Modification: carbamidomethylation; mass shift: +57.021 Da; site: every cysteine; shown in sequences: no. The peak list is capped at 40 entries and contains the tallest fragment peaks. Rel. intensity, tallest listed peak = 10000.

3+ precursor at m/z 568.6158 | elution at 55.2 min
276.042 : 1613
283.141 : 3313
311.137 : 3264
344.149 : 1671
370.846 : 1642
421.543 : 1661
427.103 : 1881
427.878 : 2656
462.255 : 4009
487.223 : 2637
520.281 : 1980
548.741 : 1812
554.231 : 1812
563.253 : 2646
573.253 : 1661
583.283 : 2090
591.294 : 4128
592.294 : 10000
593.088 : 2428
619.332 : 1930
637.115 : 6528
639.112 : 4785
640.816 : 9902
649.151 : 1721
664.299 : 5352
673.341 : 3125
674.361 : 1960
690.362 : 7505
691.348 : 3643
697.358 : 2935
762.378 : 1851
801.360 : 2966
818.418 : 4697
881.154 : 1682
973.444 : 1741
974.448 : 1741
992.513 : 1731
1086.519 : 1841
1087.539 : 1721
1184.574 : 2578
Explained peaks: y4 563.253, y5 +T 664.299, y6 +H 801.360, y8 +AT 973.444, y8^2 487.223, y9 +L 1086.519, y10^2 +P 592.294, y11^2 +P 640.816, y12^2 +I 697.358, b2 +FY 311.137, y10-H2O^2 583.283, a2 283.141, int PLATH 520.281, y8+i 974.448
Top candidate: FYIPPLATHTICDR
Confidence: almost certain, 99%
Calculated monoisotopic mass: 1702.8501 Da; Precursor neutral mass: 1702.826 Da; Peptide ends: one end was not made by the enzyme; Order not shown by the fragments: F1-Y2, A7-T8, I11-R14

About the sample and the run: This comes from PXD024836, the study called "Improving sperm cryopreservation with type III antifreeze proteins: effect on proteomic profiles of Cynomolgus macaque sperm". Recorded for this sample: organism: Macaca fascicularis; material: sperm. The peptides result from digestion with trypsin. Instrument | timsTOF Pro.